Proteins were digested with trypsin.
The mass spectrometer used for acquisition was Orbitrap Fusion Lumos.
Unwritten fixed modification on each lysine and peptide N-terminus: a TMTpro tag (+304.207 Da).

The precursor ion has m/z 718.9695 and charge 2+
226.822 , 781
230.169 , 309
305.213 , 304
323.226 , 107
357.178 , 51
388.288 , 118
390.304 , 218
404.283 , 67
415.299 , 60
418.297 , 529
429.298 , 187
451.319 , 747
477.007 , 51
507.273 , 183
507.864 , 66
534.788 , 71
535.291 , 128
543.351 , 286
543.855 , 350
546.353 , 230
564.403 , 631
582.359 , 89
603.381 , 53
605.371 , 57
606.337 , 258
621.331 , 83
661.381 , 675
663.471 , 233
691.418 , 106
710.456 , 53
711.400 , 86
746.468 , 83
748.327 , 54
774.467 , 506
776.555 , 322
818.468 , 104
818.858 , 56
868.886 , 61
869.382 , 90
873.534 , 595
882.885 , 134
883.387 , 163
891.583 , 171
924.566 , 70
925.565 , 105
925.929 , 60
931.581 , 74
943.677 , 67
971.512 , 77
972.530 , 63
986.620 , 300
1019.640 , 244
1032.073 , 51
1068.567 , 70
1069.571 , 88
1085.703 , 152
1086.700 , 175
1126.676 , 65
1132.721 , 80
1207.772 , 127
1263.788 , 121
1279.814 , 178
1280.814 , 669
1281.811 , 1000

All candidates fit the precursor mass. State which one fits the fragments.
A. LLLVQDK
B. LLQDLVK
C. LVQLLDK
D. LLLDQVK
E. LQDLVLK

E (LQDLVLK).

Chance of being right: 99%
Identified fragments: y_1 (451.319), b_3 (661.381), y_2 (564.403), b_5 (873.534), b_1 (418.297), b_4 (774.467), y_4 (776.555), whole tag (305.213), b_6 (986.620), y_6 (1019.640), y_3 (663.471), b_2 (546.353), a_1 (390.304), y_5 (891.583), a_4 (746.468), p-17^2 (710.456), int QDL (357.178)